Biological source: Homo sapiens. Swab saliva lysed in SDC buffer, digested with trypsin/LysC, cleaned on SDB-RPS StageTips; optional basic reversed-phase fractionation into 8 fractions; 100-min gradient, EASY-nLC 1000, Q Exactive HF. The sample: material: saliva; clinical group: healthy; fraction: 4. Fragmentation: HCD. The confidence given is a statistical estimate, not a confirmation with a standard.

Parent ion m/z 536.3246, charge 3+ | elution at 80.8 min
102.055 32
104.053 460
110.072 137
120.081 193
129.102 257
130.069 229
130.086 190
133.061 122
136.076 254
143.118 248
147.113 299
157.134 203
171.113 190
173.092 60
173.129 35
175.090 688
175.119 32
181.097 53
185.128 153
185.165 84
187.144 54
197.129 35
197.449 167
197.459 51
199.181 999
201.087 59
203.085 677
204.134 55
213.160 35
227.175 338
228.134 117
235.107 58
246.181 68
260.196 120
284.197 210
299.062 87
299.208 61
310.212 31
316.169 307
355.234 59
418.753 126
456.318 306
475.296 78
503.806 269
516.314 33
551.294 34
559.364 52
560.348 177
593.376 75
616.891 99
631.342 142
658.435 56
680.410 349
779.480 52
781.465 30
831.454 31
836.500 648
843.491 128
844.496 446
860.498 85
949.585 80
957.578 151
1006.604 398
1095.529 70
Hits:
1. RM[+15.9949]ALIGLGVSHPVLK - 90%
PTMs: oxidation on M2 | Mass error: +8.1 ppm | Intensity explained: 40% | Protein match: Cytochrome b-c1 complex subunit 2, mitochondrial (UQCRC2, P22695) | Species: Homo sapiens | Precursor neutral mass: 1605.952 Da | Residues the ladder does not order: R1-A3, P12-V13
Fragment matches:
147.113  y1
260.196  y2
456.318  y4
593.376  y5
680.410  y6
779.480  y7
836.500  y8
418.753  y8 2+
949.585  y9
475.296  y9 2+
1006.604  y10
503.806  y10 2+
560.348  y11 2+
616.891  y12 2+
129.102  y1-H2O
130.086  y1-NH3
228.134  GLG internal
284.197  LIG internal
310.212  PVL internal
355.234  ALIG internal
104.053  imm M
110.072  imm H